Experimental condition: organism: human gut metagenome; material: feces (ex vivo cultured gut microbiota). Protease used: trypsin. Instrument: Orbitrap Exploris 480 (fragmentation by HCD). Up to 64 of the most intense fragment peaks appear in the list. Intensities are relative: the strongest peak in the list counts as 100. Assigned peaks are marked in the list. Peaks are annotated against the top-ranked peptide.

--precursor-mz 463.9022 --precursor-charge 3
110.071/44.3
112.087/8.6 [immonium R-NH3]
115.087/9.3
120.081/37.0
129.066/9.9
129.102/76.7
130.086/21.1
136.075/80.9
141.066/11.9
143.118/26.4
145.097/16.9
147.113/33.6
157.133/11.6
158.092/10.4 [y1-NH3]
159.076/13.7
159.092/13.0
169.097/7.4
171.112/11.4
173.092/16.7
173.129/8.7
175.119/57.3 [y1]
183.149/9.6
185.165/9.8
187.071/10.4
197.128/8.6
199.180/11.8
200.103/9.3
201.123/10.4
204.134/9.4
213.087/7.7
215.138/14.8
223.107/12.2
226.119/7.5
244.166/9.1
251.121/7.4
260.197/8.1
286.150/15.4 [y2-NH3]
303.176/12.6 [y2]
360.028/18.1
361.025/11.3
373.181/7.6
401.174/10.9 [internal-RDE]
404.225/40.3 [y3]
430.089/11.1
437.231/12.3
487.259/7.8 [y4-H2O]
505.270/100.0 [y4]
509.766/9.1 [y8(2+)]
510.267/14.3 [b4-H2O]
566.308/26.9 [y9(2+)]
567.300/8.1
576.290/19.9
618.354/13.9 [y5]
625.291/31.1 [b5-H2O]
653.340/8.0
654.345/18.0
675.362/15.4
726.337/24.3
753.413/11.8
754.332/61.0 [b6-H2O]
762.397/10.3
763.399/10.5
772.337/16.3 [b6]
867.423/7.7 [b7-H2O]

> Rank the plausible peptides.
EEIRDEITTQR (almost certain)

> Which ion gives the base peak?
The ion y4 accounts for m/z 505.270: the last 4 residues (TTQR), charge 1+.

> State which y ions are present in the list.
y1, y2, y3, y4, y5, y8 and y9.

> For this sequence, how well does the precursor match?
By calculation the m/z is 463.9038, which means an error of -3.4 ppm.

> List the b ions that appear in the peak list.
b6.